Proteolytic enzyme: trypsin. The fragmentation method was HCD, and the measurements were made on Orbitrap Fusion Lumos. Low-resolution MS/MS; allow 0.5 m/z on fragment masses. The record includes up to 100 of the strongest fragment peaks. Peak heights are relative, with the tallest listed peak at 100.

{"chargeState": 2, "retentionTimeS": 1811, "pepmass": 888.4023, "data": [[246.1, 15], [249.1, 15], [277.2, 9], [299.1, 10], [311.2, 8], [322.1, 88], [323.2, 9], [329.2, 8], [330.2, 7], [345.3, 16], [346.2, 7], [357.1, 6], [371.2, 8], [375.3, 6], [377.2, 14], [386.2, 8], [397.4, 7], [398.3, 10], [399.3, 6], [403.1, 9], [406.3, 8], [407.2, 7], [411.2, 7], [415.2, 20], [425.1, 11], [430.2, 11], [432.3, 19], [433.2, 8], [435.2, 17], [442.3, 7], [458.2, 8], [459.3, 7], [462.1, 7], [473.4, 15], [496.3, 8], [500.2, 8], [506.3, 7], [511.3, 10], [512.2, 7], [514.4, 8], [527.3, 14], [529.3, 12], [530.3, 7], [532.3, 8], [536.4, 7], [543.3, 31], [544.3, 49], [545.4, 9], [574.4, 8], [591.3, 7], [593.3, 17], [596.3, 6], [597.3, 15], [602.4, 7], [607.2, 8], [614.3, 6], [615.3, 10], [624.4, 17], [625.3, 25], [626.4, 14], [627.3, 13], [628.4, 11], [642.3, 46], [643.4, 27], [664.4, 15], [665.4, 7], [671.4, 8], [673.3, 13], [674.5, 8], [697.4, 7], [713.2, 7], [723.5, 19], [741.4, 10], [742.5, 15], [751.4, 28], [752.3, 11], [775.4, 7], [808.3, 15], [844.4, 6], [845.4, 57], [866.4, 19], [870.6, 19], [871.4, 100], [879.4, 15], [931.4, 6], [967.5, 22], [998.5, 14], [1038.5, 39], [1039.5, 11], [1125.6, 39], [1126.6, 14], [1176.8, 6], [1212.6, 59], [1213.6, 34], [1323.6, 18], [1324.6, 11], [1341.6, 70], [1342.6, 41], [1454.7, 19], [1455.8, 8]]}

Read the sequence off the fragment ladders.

Neutral precursor mass: 1774.790 Da, from m/z 888.4023 at charge 2+.

y ladder as read from the C-terminus, with water plus a proton (19.018) as the base:
y2 246.1: +227.1 = a gap that fits A + R, or K/Q + V, or L/I + N (order open)
y3 377.2: +131.1 = M
y4 506.3: +129.1 = E
y5 593.3: +87.0 = S
y6 664.4: +71.1 = A
y7 751.4: +87.0 = S
y8 866.4: +115.0 = D
y9 967.5: +101.1 = T
y10 1038.5: +71.0 = A
y11 1125.6: +87.1 = S
y12 1212.6: +87.0 = S
y13 1341.6: +129.0 = E
y14 1454.7: +113.1 = L/I
From the final y ion to the whole peptide (MH+): 321.1 = a gap (residues unknown)

b series | from N-terminus | start H+ (1.007):
b 322.1: +321.1 = a gap (residues unknown)
b 435.2: +113.1 = L/I

Result: (321.1 Da)LESSATDSASEM(227.1 Da), incomplete where a mass is shown. Read L as L or I.

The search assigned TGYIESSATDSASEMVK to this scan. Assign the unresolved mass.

The gap of 321.1 is TGY, calculated 321.132.
The gap of 227.1 is VK, calculated 227.163.
The peptide's calculated mass is 1774.793 Da.

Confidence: firm, 99%
Annotation: {"246.1": "y2+", "322.1": "b3+", "377.2": "y3+", "435.2": "b4+", "506.3": "y4+", "593.3": "y5+", "664.4": "y6+", "665.4": "y6+ 13C", "671.4": "y13++", "751.4": "y7+", "752.3": "y7+ 13C", "866.4": "y8+", "879.4": "precursor-H2O++", "967.5": "y9+", "1038.5": "y10+", "1039.5": "y10+ 13C", "1125.6": "y11+", "1126.6": "y11+ 13C", "1212.6": "y12+", "1213.6": "y12+ 13C", "1323.6": "y13-H2O+", "1341.6": "y13+", "1342.6": "y13+ 13C", "1454.7": "y14+", "1455.8": "y14+ 13C"}